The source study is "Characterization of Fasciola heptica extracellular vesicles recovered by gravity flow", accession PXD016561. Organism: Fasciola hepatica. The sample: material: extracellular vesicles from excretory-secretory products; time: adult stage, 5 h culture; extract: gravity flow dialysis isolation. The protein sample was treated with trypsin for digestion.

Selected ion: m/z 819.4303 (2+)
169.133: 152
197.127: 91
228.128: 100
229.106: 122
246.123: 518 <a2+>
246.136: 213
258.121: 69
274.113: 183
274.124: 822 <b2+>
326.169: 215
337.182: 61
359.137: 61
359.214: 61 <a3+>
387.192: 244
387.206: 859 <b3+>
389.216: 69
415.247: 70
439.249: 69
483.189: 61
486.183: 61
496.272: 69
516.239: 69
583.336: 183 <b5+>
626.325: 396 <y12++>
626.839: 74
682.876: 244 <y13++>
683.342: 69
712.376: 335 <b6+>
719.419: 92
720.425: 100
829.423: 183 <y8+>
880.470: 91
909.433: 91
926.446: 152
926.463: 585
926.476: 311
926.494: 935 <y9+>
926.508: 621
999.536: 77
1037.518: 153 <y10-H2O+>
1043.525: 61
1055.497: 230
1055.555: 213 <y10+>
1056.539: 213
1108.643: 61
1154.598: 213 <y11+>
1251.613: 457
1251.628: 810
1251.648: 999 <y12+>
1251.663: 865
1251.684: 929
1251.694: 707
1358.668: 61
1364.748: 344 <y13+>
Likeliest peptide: C[Carbamidomethyl]LLPVEPGPC[Carbamidomethyl]LGGIR, good
Intensity explained: 43% | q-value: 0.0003 | Measured neutral mass: 1636.846 Da | Stretches of unproven order: C1-L2, G8-R15